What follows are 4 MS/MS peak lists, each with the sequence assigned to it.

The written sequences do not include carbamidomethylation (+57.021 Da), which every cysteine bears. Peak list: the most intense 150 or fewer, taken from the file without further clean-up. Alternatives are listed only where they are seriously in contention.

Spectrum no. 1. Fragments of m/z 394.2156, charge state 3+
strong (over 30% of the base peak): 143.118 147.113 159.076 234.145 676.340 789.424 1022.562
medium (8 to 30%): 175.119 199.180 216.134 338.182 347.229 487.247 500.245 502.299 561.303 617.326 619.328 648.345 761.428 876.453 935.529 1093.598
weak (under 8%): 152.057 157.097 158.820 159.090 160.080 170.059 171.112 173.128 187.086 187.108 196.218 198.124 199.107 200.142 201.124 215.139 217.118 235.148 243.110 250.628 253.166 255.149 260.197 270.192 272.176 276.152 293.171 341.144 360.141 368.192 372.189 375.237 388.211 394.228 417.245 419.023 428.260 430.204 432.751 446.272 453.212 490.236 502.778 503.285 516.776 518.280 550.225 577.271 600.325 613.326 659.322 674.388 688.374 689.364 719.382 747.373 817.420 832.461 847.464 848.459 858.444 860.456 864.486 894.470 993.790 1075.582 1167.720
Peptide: SASADRFVLSK, 0.99
Precursor error: +0.2 ppm
From protein: transketolase (tkt-1, O17759)
Observed mass: 1179.625 Da
Assignments:
1022.562  y9
234.145  y2
159.076  b2
147.113  y1
216.134  y2-18
935.529  y8
1093.598  y10
347.229  y3
502.778  y9-18(2+)
1075.582  y10-18
375.237  y6(2+)
432.751  y7(2+)
388.211  prec-18(3+)
430.204  SADR internal
215.139  y4-17(2+)
235.148  y2 iso1
847.464  y7-17
864.486  y7
217.118  y2-17
490.236  ADRF internal
160.080  b2 iso1

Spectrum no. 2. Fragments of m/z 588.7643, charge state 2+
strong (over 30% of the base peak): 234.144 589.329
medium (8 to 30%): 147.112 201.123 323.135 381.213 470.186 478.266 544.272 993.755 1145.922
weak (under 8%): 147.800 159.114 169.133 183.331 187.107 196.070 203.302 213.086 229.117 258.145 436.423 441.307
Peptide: [Gln->pyro-Glu]-QTQEYYFSK, 0.99
Precursor error: +0.5 ppm
From protein: 4Fe-4S ferredoxin-type domain-containing protein (cid-1, Q09409)
Observed mass: 1175.514 Da
Assignments:
234.144  y2
381.213  y3
147.112  y1
544.272  y4
470.186  b4
323.135  b3-18
213.086  b2

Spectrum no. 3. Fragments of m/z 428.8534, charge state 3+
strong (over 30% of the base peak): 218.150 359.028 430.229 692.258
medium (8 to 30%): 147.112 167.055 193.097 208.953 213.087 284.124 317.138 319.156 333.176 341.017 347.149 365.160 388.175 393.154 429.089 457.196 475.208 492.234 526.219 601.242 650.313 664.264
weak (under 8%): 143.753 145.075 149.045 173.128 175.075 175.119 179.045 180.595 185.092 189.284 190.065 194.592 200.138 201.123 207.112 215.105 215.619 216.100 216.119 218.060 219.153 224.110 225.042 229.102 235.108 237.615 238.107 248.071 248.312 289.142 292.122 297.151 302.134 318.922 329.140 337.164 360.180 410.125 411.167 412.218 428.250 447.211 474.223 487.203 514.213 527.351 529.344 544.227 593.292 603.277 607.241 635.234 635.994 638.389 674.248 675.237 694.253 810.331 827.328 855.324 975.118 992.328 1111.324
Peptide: RCASCGYPDAK, 0.99
Precursor error: -0.2 ppm
From protein: Ribosomal protein L37 (rpl-37.1, O62388)
Observed mass: 1283.538 Da
Assignments:
218.150  y2
692.258  b6
650.313  y6
475.208  b4
388.175  b3
284.124  PDA internal
664.264  a6
457.196  b4-18
317.138  b2
147.112  y1
333.176  y3
360.180  a3
635.234  b5
215.619  y4(2+)
200.138  y2-18
447.211  a4
238.107  b4(2+)
229.102  b4-18(2+)
827.328  a7
412.218  y4-18
593.292  y5
219.153  y2 iso1
674.248  b6-18
675.237  b6-17
607.241  a5
216.119  y4(2+) iso1
855.324  b7
297.151  y5(2+)
201.123  y2-17
289.142  a2
194.592  b3(2+)

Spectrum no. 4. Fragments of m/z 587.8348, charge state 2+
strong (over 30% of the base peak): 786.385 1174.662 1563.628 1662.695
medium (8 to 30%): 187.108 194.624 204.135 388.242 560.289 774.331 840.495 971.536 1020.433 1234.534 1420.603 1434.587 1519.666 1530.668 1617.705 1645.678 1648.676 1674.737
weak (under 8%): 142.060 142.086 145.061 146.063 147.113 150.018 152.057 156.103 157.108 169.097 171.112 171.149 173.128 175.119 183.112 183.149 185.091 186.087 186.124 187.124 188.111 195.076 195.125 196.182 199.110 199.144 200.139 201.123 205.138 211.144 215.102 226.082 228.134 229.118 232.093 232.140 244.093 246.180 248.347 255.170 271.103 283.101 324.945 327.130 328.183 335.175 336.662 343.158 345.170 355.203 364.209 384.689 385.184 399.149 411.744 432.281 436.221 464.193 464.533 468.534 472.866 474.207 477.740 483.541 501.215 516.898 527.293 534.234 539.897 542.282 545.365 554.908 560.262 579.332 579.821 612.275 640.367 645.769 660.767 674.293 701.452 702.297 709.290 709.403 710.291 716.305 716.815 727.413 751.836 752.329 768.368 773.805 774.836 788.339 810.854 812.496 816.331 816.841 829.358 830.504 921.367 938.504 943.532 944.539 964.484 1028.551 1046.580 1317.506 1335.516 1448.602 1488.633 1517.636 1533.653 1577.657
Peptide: RAEAVLSLMGK, 0.90
Precursor error: +0.9 ppm
From protein: Probable 3-hydroxyisobutyrate dehydrogenase, mitochondrial (B0250.5, Q9XTI0)
Observed mass: 1173.655 Da
Assignments:
1174.662  prec
187.108  y2-17
204.135  y2
971.536  b9
840.495  b8
335.175  y3
147.113  y1
727.413  b7
812.496  a8
186.124  y2-18
1028.551  b10
527.293  b5
709.403  b7-18
355.203  b7-18(2+)
364.209  b7(2+)
411.744  b8-18(2+)
188.111  y2-17 iso1
205.138  y2 iso1

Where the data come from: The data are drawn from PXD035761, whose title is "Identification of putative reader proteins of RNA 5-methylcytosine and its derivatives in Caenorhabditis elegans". Sample from Caenorhabditis elegans. The digesting enzyme was trypsin. These spectra were measured on Q Exactive. Where isotope peaks gave a fragment's charge, it was converted to its singly charged m/z.